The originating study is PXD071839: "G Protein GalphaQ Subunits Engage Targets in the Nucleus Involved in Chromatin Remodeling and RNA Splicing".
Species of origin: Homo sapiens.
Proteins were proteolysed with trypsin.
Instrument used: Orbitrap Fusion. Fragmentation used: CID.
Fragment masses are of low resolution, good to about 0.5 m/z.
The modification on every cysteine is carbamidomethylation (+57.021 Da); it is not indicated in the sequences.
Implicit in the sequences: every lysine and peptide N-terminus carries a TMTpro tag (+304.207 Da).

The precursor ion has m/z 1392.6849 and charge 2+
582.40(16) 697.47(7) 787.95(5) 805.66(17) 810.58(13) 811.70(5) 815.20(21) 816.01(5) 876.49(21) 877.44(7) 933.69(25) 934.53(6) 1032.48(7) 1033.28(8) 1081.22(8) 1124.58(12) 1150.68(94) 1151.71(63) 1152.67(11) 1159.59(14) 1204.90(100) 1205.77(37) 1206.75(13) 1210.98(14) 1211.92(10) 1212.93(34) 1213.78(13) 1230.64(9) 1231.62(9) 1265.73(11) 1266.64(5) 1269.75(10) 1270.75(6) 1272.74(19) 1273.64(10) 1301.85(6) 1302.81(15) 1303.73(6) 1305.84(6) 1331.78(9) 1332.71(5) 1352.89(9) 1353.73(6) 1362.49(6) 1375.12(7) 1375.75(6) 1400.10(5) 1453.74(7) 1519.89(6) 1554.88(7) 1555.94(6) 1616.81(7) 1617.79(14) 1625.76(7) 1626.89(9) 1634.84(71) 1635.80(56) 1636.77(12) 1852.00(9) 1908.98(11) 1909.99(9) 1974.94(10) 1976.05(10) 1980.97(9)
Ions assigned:
582.40 y2
697.47 y3
810.58 y4
1150.68 y7
1265.73 y8
1352.89 y9
1453.74 y10
1554.88 y11
1625.76 y12
1852.00 y14
1908.98 y15
805.66 b4
876.49 b5
933.69 b6
1159.59 b8
1230.64 b9
1331.78 b10
1519.89 b12
1634.84 b13
1974.94 b16
1616.81 b13-18
1617.79 b13-17
811.70 y4 iso1
877.44 b5 iso1
934.53 b6 iso1
1151.71 y7 iso1
1266.64 y8 iso1
1332.71 b10 iso1
1353.73 y9 iso1
1555.94 y11 iso1
1626.89 y12 iso1
1635.80 b13 iso1
1909.99 y15 iso1
1976.05 b16 iso1
Match: EENQAGPEATTSDPQDLDMK 99%
Modifications: only the fixed ones; Formula: C103[13C]14H188N26[15N]4O45S; Calculated monoisotopic mass: 2783.3417 Da; Precursor error: +4.9 ppm; Intensity explained: 57%; Backbone bonds with an ion: 12 of 19; Source protein: Paralemmin-1 (PALM, O75781); Residues: 358-377